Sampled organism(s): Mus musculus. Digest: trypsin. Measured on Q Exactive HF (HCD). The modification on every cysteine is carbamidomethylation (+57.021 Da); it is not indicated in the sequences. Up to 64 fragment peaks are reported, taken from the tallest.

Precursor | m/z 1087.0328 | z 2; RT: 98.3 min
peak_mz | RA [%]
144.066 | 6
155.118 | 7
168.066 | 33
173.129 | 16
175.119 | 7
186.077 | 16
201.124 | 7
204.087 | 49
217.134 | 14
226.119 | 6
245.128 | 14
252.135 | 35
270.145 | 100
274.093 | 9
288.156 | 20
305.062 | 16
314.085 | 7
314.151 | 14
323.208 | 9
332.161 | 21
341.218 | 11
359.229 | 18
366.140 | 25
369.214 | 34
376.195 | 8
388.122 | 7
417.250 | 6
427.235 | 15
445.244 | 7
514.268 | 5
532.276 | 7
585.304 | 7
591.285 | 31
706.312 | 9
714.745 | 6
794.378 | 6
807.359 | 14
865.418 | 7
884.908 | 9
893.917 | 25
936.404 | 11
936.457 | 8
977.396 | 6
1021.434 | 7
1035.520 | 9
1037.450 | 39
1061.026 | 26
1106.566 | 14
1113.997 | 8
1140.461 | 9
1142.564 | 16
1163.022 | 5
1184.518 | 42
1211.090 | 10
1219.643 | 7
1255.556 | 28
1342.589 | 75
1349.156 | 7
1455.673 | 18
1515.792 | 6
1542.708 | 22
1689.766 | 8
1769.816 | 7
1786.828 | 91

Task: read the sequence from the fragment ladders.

Precursor neutral mass is 2172.051 Da (m/z 1087.0328, charge state 2+).

y ions in order from the C-terminus, measured from water plus a proton (19.018):
y1 175.119: +156.101 = R
y3 376.195: +201.076 = a gap that could be N + S
y5 591.285: +215.090 = a gap that could be N + T, or Q + S
y6 706.312: +115.027 = D
y7 807.359: +101.047 = T
y8 936.404: +129.045 = E
y9 1037.450: +101.046 = T
y10 1184.518: +147.068 = F
y11 1255.556: +71.038 = A
y12 1342.589: +87.033 = S
y13 1455.673: +113.084 = L/I
y14 1542.708: +87.035 = S
y15 1689.766: +147.058 = F
y16 1786.828: +97.062 = P
How far from the last y ion to MH+? 386.23 = unidentified residues

Together the steps give <gap 386.23>PFSLSAFTETD<gap 215.090><gap 201.076>R, with each open stretch written as its mass. Leu and Ile weigh the same, so both are written L.

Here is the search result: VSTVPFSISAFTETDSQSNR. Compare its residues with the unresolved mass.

VSTV accounts for the 386.23 gap (calc. 386.217).
SQ accounts for the 215.090 gap (calc. 215.091).
SN accounts for the 201.076 gap (calc. 201.075).
Peptide mass: 2172.033 Da (calculated).

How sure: 0.90
Annotated peaks:
| m/z | ion |
|---|---|
| 173.129 | int(TV-CO) |
| 175.119 | y1 |
| 201.124 | int(TV) |
| 217.134 | int(PF-CO) |
| 245.128 | int(PF) |
| 270.145 | b3-H2O |
| 288.156 | b3 |
| 314.151 | int(PFS-H2O) |
| 332.161 | int(PFS) |
| 369.214 | b4-H2O |
| 376.195 | y3 |
| 445.244 | int(TVPF) |
| 532.276 | int(PFSIS) |
| 591.285 | y5 |
| 706.312 | y6 |
| 807.359 | y7 |
| 884.908 | y16-H2O++ |
| 893.917 | y16++ |
| 936.404 | y8 |
| 1037.450 | y9 |
| 1184.518 | y10 |
| 1219.643 | b12-H2O |
| 1255.556 | y11 |
| 1342.589 | y12 |
| 1455.673 | y13 |
| 1542.708 | y14 |
| 1689.766 | y15 |
| 1769.816 | y16-NH3 |
| 1786.828 | y16 |